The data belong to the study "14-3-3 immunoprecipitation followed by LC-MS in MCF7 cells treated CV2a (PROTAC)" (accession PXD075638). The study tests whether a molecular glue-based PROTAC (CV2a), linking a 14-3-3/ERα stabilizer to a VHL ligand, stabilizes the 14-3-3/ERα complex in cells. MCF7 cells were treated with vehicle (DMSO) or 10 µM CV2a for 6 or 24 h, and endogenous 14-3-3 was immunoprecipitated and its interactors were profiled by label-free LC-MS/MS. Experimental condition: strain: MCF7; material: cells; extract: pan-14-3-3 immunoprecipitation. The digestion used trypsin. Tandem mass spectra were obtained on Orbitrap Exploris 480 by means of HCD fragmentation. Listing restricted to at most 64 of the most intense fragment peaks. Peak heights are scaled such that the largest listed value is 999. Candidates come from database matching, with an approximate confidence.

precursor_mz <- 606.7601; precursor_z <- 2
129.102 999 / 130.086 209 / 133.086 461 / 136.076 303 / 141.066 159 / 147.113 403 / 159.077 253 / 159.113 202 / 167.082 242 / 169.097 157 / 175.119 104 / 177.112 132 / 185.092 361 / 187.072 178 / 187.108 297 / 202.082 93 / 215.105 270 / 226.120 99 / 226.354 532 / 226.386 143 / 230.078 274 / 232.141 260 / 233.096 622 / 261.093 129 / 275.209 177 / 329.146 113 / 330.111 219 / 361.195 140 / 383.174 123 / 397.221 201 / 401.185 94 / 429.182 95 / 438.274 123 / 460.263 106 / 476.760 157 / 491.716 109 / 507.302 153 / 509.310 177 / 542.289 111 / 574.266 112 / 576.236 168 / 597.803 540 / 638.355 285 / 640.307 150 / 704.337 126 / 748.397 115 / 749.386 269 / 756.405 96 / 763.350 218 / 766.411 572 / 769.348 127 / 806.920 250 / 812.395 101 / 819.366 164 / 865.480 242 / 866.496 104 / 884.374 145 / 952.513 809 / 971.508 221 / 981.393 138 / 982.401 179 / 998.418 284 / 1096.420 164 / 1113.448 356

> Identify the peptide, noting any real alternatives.
VDNDENEHQL 99%

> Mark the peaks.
{"a(2)": 187.108, "b(2)": 215.105, "b(3)": 329.146, "y(3)": 397.221, "y(5)": 640.307, "y(6)": 769.348, "y(7)": 884.374, "y(8)-NH3": 981.393, "y(8)": 998.418, "y(9)-NH3": 1096.420, "y(9)": 1113.448}

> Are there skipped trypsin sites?
No, none.

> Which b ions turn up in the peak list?
b2 and b3.

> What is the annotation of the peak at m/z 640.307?
m/z 640.307 is due to y(5), that is, the last 5 residues (NEHQL), charge 1+.

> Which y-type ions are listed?
y3, y5, y6, y7, y8 and y9.